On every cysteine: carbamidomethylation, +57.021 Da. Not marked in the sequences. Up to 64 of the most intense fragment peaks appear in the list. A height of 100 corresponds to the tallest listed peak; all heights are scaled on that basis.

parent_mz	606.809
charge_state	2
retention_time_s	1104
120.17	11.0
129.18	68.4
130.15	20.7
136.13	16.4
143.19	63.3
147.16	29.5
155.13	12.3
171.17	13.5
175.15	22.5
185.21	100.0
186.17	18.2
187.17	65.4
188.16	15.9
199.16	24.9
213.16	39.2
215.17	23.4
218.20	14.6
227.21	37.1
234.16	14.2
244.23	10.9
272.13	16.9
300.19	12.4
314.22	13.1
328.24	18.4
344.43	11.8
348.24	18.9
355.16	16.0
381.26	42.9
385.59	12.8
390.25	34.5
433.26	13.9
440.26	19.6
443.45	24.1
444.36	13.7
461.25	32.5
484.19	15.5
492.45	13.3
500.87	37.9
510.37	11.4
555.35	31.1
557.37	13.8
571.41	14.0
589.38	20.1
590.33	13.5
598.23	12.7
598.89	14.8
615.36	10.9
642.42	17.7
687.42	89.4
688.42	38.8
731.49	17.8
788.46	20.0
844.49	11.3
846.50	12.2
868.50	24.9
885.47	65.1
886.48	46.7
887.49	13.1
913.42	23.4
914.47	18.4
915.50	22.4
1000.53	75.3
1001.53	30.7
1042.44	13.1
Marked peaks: 147.16 (y1+ +K); 461.25 (y4+ +QEG); 590.33 (y5+ +E); 687.42 (y6+ +P); 344.43 (y6++); 788.46 (y7+ +T); 885.47 (y8+ +P); 443.45 (y8++); 1000.53 (y9+ +D); 500.87 (y9++); 213.16 (b2+ +LV); 328.24 (b3+ +D); 129.18 (y1-H2O+); 187.17 (y2-NH3+); 185.21 (a2+); 300.19 (a3+); 688.42 (y6+ iso1); 886.48 (y8+ iso1); 1001.53 (y9+ iso1)
First choice: LVDPTPEQEGK (99%)
Formula: C52H85N13O20
Explained intensity: 49%
Bond coverage: 7 of 10
Residues whose order the peaks leave open: L1-V2, Q8-G10

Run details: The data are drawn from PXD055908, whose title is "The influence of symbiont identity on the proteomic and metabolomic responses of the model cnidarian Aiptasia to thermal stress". Organism: Exaiptasia diaphana. The study asks how the identity of the dinoflagellate symbiont (native Breviolum minutum versus non-native Symbiodinium microadriaticum or Durusdinium trenchii) shapes the host proteome and metabolome response of the anemone Aiptasia to heat stress. Inoculated anemones were kept at control temperature or ramped to 32 °C, with 5 replicate jars per symbiont and temperature, and the host fraction was analysed. The sample: material: host tissue fraction (symbionts removed). Cleaved with trypsin. For these measurements the instrument was Orbitrap Fusion Lumos and fragmentation was done by HCD. Low-resolution MS/MS; allow 0.5 m/z on fragment masses.